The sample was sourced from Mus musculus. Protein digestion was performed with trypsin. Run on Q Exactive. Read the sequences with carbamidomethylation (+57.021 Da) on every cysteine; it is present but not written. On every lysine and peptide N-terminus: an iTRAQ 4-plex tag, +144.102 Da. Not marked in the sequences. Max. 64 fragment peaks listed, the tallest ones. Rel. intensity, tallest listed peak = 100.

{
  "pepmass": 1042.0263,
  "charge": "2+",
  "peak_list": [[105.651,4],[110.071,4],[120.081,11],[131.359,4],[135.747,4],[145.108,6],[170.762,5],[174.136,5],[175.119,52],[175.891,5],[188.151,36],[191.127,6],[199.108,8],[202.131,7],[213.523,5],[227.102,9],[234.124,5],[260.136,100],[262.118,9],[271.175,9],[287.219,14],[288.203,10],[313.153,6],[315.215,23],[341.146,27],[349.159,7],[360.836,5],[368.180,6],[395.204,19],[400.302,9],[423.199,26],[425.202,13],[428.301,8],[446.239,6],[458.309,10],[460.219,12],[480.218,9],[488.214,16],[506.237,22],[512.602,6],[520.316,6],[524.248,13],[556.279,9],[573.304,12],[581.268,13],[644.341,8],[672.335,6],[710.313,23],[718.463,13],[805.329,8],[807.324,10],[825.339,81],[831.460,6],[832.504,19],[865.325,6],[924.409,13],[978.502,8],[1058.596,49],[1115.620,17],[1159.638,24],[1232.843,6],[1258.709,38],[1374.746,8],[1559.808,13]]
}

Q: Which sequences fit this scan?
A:
1. DYTGEDVTPENFLAVLR (confidence 99%)

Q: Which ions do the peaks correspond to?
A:
- b_1, 260.136
- b_6, 825.339
- y_1, 175.119
- y_9, 1058.596
- y_11, 1258.709
- internal-PEN, 341.146
- b_2, 423.199
- y_10, 1159.638
- b_5, 710.313
- b_3-H2O, 506.237
- y_7, 832.504
- a_2, 395.204
- internal-PENF, 488.214
- b_7, 924.409
- y_14, 1559.808
- b_3, 524.248
- b_4, 581.268
- y_6, 718.463
- F immonium, 120.081
- y_2, 288.203
- b_6-H2O, 807.324
- y_4, 458.309
- y_2-NH3, 271.175
- internal-NF, 262.118
- internal-PE, 227.102
- internal-TP, 199.108
- tag ion, 145.108
- internal-NFLA, 446.239
- internal-PENFLA, 672.335
- internal-NF-CO, 234.124

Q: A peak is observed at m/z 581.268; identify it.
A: The ion b_4 accounts for m/z 581.268: the first 4 residues (DYTG), charge 1+.

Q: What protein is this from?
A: Legumain (Lgmn, O89017), residues 104 to 120.

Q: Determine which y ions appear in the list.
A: y1, y2, y4, y6, y7, y9, y10, y11 and y14.